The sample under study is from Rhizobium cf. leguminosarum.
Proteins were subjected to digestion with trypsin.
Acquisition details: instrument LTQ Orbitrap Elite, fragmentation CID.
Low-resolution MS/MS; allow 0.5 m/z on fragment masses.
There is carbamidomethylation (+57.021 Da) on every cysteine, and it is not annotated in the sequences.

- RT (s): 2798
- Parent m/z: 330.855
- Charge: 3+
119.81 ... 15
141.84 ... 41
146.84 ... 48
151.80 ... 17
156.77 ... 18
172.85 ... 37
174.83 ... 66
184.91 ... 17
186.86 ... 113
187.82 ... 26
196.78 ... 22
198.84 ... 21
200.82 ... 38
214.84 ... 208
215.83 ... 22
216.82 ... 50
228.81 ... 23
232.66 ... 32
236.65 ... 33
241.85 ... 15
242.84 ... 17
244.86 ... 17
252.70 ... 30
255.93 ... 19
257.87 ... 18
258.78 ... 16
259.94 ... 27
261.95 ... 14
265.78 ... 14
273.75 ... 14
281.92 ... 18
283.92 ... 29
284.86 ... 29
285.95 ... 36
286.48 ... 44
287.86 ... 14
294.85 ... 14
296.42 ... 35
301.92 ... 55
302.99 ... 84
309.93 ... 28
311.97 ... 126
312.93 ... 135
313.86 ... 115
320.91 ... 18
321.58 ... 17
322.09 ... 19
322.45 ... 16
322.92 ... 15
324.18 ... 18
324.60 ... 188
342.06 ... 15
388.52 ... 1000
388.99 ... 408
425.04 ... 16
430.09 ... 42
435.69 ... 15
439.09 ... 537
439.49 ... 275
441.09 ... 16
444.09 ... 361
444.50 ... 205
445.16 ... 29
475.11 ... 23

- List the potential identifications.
  LTGFFLHR
Chance of being right: 98%

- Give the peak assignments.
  {"y1": 174.83, "a2": 186.86, "b2": 214.84, "y4++": 286.48, "y2": 311.97, "precursor-H2O+++": 324.60, "y6++": 388.52, "y7++": 439.09}

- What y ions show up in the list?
  y1, y2, y4, y6 and y7.